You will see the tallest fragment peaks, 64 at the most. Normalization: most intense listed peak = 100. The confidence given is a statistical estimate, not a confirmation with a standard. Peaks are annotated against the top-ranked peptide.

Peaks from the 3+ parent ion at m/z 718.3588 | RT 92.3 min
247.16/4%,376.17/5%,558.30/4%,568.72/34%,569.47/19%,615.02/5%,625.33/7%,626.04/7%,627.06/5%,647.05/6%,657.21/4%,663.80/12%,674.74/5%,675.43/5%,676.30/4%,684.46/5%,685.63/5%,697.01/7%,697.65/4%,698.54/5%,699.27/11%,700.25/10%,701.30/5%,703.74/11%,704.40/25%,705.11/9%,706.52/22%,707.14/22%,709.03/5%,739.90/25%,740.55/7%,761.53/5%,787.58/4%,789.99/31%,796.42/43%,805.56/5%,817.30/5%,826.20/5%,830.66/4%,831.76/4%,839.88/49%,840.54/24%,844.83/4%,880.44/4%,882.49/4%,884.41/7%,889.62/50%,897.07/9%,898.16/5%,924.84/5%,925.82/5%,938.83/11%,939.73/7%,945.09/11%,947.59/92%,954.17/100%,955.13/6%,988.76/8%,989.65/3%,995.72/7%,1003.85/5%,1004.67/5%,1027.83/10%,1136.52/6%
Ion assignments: [(954.17, "y_17^2"), (889.62, "y_16^2"), (839.88, "y_15^2"), (796.42, "y_14^2"), (739.90, "y_13^2"), (704.40, "y_12^2"), (945.09, "y_17-H2O^2"), (1027.83, "y_18^2"), (647.05, "y_11^2"), (675.43, "b_6"), (376.17, "b_3"), (247.16, "b_2")]
Suggested sequence: VFEVSLADLQGDEDNAFRK, probability 0.99
Molecular formula: C94H145N25O33; Calculated mass: 2152.0437 Da; Precursor mass error: +5.1 ppm; Bond coverage: 8 of 18; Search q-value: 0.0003; Protein's organism: Pisum sativum; Observed mass: 2152.055 Da

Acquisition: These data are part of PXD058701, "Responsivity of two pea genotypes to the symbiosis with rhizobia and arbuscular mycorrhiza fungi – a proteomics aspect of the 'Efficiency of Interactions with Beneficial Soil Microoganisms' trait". Species: Lathyrus oleraceus. Recorded for this sample: strain: k-3358 (low responsive); material: root; treatment: non-inoculated control; time: 4 weeks growth; medium: non-sterile soil. Proteolysis: trypsin. The spectra come from LTQ Orbitrap, and fragmentation was by CID. Fragment masses are of low resolution, good to about 0.5 m/z.